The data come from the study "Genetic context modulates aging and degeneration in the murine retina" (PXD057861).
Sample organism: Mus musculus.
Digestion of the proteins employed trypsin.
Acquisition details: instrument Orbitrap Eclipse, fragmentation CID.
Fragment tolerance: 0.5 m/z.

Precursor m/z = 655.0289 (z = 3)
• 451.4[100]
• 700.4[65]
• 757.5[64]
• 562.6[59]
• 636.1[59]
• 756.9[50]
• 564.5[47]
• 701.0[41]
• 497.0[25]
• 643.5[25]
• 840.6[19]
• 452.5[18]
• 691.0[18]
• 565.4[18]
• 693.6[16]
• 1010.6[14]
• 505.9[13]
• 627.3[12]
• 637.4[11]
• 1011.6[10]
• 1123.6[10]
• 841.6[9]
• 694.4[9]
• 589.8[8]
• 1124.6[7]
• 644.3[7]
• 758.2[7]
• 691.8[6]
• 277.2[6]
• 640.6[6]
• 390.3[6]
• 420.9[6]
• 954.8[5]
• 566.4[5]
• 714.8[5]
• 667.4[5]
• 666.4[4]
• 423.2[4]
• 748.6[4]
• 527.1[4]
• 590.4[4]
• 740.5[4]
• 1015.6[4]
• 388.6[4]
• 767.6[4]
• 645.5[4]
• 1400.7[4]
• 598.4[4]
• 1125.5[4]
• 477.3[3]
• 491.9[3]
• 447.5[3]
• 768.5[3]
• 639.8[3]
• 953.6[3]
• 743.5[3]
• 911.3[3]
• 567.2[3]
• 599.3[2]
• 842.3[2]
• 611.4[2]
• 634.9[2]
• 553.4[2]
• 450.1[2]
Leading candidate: [TMTpro]-DMDSGTVLFEIK[TMTpro] (99%)
Mods: a TMTpro tag on the N-terminus and a TMTpro tag on K12; Elemental formula: C75[13C]14H145N15[15N]4O27S; Calculated mass: 1962.0629 Da; Precursor error: +1.0 ppm; Intensity explained: 65%; Bond coverage: 7 of 11; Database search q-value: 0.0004; From protein: Protein unc-119 homolog A (Unc119, Q9Z2R6); Position in protein: 95-106; Taxon: Mus musculus; Residues whose order the peaks leave open: D1-D3, S4-T6
Peak annotations:
• 451.4[100] y1
• 700.4[65] b10^2
• 757.5[64] unassigned
• 562.6[59] b8^2
• 636.1[59] b9^2
• 756.9[50] b11^2
• 564.5[47] y2
• 701.0[41] unassigned
• 497.0[25] b7-H2O^2
• 643.5[25] unassigned
• 840.6[19] y4
• 452.5[18] y1+i
• 691.0[18] unassigned
• 565.4[18] y2+i
• 693.6[16] y3
• 1010.6[14] b7
• 505.9[13] b7^2
• 627.3[12] unassigned
• 637.4[11] unassigned
• 1011.6[10] b7+i
• 1123.6[10] b8
• 841.6[9] y4+i
• 694.4[9] y3+i
• 589.8[8] unassigned
• 1124.6[7] b8+i
• 644.3[7] unassigned
• 758.2[7] unassigned
• 691.8[6] unassigned
• 277.2[6] unassigned
• 640.6[6] unassigned
• 390.3[6] unassigned
• 420.9[6] y4^2
• 954.8[5] unassigned
• 566.4[5] unassigned
• 714.8[5] unassigned
• 667.4[5] unassigned
• 666.4[4] b3
• 423.2[4] unassigned
• 748.6[4] unassigned
• 527.1[4] y6^2
• 590.4[4] unassigned
• 740.5[4] unassigned
• 1015.6[4] unassigned
• 388.6[4] unassigned
• 767.6[4] unassigned
• 645.5[4] unassigned
• 1400.7[4] unassigned
• 598.4[4] unassigned
• 1125.5[4] unassigned
• 477.3[3] unassigned
• 491.9[3] unassigned
• 447.5[3] unassigned
• 768.5[3] unassigned
• 639.8[3] unassigned
• 953.6[3] y5
• 743.5[3] unassigned
• 911.3[3] b6
• 567.2[3] unassigned
• 599.3[2] unassigned
• 842.3[2] unassigned
• 611.4[2] unassigned
• 634.9[2] unassigned
• 553.4[2] b8-H2O^2
• 450.1[2] unassigned